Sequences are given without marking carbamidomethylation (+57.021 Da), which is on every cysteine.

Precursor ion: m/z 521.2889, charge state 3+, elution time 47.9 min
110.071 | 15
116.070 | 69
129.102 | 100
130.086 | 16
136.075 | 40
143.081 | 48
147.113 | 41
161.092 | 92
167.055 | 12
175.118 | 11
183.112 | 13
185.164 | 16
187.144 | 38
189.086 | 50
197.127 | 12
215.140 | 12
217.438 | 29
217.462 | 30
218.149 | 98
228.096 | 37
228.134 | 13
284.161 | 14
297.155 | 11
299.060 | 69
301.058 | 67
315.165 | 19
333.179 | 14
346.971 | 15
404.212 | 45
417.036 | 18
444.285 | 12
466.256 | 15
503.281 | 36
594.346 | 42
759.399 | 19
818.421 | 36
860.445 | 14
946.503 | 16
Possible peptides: {"STLNSLKDSIVAN[Deamidated]AK": "secure, 98%"}
Elemental formula: C66H116N18O25
Calculated mass: 1560.8359 Da
Explained intensity: 45%
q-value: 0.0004
Neutral mass: 1560.845 Da
Order not fixed by the main ion series: S1-T2, L3-K7, D8-I10
Fragment annotation:
110.071 | 15 unknown
116.070 | 69 unknown
129.102 | 100 y1-H2O
130.086 | 16 y1-NH3
136.075 | 40 unknown
143.081 | 48 unknown
147.113 | 41 y1
161.092 | 92 a2
167.055 | 12 unknown
175.118 | 11 unknown
183.112 | 13 unknown
185.164 | 16 unknown
187.144 | 38 unknown
189.086 | 50 b2
197.127 | 12 unknown
215.140 | 12 unknown
217.438 | 29 unknown
217.462 | 30 unknown
218.149 | 98 y2
228.096 | 37 unknown
228.134 | 13 unknown
284.161 | 14 b3-H2O
297.155 | 11 unknown
299.060 | 69 unknown
301.058 | 67 unknown
315.165 | 19 y3-H2O
333.179 | 14 y3
346.971 | 15 unknown
404.212 | 45 y4
417.036 | 18 unknown
444.285 | 12 unknown
466.256 | 15 unknown
503.281 | 36 y5
594.346 | 42 unknown
759.399 | 19 unknown
818.421 | 36 y8
860.445 | 14 unknown
946.503 | 16 unknown

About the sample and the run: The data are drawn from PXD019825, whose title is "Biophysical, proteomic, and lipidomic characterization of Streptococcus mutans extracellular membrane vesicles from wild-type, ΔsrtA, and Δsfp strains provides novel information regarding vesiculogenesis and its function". Taxonomy: Streptococcus mutans serotype C. The sample: material: cytoplasmic membrane; medium: Terleckyj defined medium; genotype: srtA deletion. The proteins underwent trypsin digestion. Measured on Q Exactive HF.